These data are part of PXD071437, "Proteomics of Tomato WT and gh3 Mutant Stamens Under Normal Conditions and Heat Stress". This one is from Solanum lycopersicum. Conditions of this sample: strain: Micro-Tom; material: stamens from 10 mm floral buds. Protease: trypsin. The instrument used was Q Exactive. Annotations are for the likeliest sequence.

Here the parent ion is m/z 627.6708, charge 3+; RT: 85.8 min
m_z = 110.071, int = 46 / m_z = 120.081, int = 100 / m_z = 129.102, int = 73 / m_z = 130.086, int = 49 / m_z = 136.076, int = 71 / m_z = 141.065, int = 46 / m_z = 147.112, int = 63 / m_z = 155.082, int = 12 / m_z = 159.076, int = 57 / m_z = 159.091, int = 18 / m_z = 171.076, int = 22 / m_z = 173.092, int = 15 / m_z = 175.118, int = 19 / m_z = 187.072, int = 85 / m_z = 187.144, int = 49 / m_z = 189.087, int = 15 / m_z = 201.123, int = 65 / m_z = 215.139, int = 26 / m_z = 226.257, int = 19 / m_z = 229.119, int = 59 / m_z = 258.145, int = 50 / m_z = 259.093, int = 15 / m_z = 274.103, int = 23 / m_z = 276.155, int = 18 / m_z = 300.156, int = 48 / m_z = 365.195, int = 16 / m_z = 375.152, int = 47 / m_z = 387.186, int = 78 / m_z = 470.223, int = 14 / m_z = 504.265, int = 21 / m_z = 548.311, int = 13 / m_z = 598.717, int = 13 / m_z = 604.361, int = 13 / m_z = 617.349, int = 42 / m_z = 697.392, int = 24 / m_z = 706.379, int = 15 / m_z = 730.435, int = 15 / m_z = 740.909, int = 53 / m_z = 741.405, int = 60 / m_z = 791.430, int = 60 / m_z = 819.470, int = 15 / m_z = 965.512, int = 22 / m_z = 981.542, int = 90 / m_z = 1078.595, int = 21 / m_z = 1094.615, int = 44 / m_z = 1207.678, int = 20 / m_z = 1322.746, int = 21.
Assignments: y1 +K (147.112), y2 +E (276.155), y4 +VE (504.265), y5 +L (617.349), y6 +L (730.435), y8 +NH (981.542), y9 +I (1094.615), y10²⁺ +L (604.361), y11 +D (1322.746), y12²⁺ +A (697.392), y13²⁺ +S (740.909), y14²⁺ +T (791.430), b2 +AD (187.072), b3 +I (300.156), y1-H2O (129.102), y1-NH3 (130.086), y2-H2O (258.145), y3-H2O (387.186), b5-H2O (470.223), a2 (159.076), internal TS-H2O (171.076), internal IT-CO (187.144), internal TS (189.087), internal DI-CO (201.123), internal IT (215.139), internal DI (229.119), internal EE (259.093), internal SAD (274.103), internal INH (365.195), internal TSAD (375.152), immonium H (110.071), y13²⁺ iso1 (741.405)
Likeliest peptide: ADITSADLINHLLVEEK
Confidence: secure
Precursor error: +0.8 ppm
Backbone bonds with an ion: 13 of 16
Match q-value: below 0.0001
Protein match: UDP-glucose 4,6-dehydratase (LOC101248505, A0A3Q7HSF0)